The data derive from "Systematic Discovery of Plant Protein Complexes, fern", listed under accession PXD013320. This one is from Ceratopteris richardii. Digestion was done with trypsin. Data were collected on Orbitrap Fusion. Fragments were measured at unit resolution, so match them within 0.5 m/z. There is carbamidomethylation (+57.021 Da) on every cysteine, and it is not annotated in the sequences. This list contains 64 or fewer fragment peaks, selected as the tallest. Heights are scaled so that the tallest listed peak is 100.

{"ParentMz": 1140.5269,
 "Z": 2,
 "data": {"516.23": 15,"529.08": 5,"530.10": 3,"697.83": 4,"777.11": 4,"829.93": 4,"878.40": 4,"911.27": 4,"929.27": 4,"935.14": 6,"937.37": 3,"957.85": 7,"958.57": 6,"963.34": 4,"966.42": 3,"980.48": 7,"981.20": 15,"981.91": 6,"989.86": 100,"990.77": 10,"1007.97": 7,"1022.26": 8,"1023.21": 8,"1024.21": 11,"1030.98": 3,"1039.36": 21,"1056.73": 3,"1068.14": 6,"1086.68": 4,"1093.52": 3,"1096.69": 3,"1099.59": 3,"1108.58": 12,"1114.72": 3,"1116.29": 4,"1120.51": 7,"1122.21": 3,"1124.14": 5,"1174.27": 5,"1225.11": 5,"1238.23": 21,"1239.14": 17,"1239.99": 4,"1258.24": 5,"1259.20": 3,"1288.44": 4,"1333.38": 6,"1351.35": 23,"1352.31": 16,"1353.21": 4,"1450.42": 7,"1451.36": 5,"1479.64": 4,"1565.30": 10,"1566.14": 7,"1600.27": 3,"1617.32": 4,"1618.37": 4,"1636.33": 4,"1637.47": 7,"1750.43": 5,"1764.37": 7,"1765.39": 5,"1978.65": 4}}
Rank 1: TTVPMNADVLTDSGTNM(ox)PSQGK
Certainty: high, 99%
Precursor error: -0.8 ppm
Bond coverage: 12 of 21
Source protein: glucan endo-1,3-beta-D-glucosidase (KP509_33G048900, A0A8T2QPE7)
Protein positions: 164-185
Protein's organism: Ceratopteris richardii
Neutral mass: 2279.039 Da
Order not shown by the fragments: P4-M5, N6-A7, T11-D12, G14-T15, P18-K22
Ions assigned:
| m/z | ion |
|---|---|
| 516.23 | y5 |
| 777.11 | y7 |
| 935.14 | y9 |
| 1022.26 | y10 |
| 1238.23 | y12 |
| 1351.35 | y13 |
| 1450.42 | y14 |
| 1565.30 | y15 |
| 1750.43 | y17 |
| 1978.65 | y19 |
| 989.86 | y19++ |
| 1039.36 | y20++ |
| 929.27 | b9 |
| 1258.24 | b12 |
| 1617.32 | b16 |
| 1764.37 | b17 |
| 1333.38 | y13-H2O |
| 1618.37 | y16-H2O |
| 911.27 | b9-H2O |
| 1024.21 | b10-H2O |
| 981.20 | y19-H2O++ or y19-NH3++ |
| 1239.14 | y12 13C |
| 1259.20 | b12 13C |
| 1352.31 | y13 13C |
| 1451.36 | y14 13C |
| 1566.14 | y15 13C |
| 1765.39 | b17 13C |